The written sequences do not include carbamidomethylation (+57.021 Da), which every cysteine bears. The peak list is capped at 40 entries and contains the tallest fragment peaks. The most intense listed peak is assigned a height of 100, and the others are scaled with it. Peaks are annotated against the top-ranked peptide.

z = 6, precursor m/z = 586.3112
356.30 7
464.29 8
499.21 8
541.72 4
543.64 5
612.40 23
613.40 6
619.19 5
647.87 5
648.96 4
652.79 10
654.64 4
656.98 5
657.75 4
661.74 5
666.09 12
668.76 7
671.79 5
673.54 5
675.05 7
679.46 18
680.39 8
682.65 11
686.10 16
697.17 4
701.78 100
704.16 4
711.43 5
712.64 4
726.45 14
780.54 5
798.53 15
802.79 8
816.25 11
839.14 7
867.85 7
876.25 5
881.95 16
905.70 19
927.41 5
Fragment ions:
499.21: b4
612.40: b5
613.40: b5 isotope
Putative peptide: DRINIVITRNSNYNFGLTKKEKMPENLYAA
Conf.: weak

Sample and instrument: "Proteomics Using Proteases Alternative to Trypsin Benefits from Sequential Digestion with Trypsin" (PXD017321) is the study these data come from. The sample material stems from Schizosaccharomyces pombe OY26. Recorded for this sample: strain: oy26; material: whole cell lysate; extract: in-gel digest with AspN. The digesting enzyme was Asp-N. Spectra were acquired by CID fragmentation; the instrument was LTQ Orbitrap Elite. Expect fragment mass errors of up to 0.5 m/z.